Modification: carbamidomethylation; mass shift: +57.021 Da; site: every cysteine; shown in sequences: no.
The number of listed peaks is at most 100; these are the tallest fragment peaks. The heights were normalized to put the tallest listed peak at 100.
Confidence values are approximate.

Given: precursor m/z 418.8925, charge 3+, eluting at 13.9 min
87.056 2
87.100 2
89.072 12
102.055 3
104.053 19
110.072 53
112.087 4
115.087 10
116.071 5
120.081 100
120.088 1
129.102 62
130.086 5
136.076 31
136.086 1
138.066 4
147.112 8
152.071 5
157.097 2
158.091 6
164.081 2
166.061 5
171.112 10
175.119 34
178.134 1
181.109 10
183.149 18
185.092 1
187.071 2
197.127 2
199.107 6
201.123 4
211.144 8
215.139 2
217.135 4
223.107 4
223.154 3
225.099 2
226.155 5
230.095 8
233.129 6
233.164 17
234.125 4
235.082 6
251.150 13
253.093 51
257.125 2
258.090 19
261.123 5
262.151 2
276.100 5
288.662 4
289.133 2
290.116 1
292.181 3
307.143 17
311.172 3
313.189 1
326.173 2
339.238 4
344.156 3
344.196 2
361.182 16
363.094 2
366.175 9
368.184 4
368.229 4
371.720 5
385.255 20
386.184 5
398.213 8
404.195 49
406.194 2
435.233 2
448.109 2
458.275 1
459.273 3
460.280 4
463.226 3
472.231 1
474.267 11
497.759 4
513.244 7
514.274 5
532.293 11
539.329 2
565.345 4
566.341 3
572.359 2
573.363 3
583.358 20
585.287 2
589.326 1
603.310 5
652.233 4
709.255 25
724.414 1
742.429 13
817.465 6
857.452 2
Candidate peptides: {"FLHDPIKPCK": "99%"}
Calculated monoisotopic mass: 1253.6591 Da; Bonds covered: 7 of 9; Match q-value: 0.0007; Observed mass: 1253.656 Da; Order taken from the database: F1-L2, P5-I6
Fragment ions: 147.112 [y(1)], 307.143 [y(2)], 404.195 [y(3)], 532.293 [y(4)], 742.429 [y(6)], 371.720 [y(6)++], 857.452 [y(7)], 497.759 [y(8)++], 398.213 [b(3)], 513.244 [b(4)], 257.125 [b(4)++], 129.102 [y(1)-H2O], 130.086 [y(1)-NH3], 289.133 [y(2)-H2O], 290.116 [y(2)-NH3], 386.184 [y(3)-H2O], 233.164 [a(2)], 326.173 [int(DPI)], 339.238 [int(PIK)], 366.175 [int(LHD)], 463.226 [int(LHDP)], 110.072 [Imm-H], 120.081 [Imm-F]

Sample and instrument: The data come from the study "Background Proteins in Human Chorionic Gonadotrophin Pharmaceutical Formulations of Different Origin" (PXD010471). The analysed material came from Homo sapiens. Proteolytic enzyme: trypsin. The instrument in this experiment was Q Exactive; ions were fragmented by HCD.